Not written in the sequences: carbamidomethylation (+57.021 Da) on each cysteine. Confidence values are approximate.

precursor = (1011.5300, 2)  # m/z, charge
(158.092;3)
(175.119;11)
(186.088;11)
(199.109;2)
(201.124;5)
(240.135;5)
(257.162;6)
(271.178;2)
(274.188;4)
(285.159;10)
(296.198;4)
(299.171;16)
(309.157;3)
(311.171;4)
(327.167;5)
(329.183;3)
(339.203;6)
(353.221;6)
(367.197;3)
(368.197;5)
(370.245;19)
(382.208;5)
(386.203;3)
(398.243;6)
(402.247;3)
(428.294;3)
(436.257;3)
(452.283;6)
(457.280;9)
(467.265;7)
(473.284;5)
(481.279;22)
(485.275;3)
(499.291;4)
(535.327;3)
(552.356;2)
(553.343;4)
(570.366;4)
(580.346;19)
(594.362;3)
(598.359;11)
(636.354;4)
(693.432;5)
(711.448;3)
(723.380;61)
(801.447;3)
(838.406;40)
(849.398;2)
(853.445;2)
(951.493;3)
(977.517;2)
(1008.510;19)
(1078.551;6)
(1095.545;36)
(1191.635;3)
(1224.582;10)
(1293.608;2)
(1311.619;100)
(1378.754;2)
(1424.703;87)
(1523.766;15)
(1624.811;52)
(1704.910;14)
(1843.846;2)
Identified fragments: 175.119: y1 +R, 274.188: y2 +V, 402.247: y3 +Q, 473.284: y4 +A, 636.354: y5 +Y, 723.380: y6 +S, 838.406: y7 +N[Deamidated], 951.493: y8 +I, 1008.510: y9 +G, 1095.545: y10 +S, 1224.582: y11 +E, 1311.619: y12 +S, 1424.703: y13 +I, 1523.766: y14 +V, 1624.811: y15 +T, 299.171: b4, 398.243: b5 +V, 499.291: b6 +T, 598.359: b7 +V, 711.448: b8 +I, 158.092: y1-NH3, 257.162: y2-NH3, 1293.608: y12-H2O, 853.445: y16-H2O^2, 481.279: b6-H2O, 580.346: b7-H2O, 693.432: b8-H2O, 271.178: a4, 370.245: a5, 570.366: a7, 186.088: int GAG, 201.124: int VT, 329.183: int AGVT
Plausible peptides:
1. LGAGVTVISESGIN[Deamidated]SYAQVR (confident, 99%)
PTMs: deamidation on N14
Molecular formula: C87H144N24O31
Precursor error: +1.2 ppm
Order not shown by the fragments: L1-G4

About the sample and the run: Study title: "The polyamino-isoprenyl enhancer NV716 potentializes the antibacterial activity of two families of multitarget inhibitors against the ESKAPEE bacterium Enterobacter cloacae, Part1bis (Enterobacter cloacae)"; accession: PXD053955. The specimen is from Enterobacter cloacae. Sample conditions: strain: ATCC 23355; material: cell lysate; extract: streptavidin enrichment of click-labelled proteins. The sample was digested using trypsin. Instrument of acquisition: Q Exactive Plus. Peaks come from MaxQuant's processed lists, in which most multiply charged fragments are given as 1+.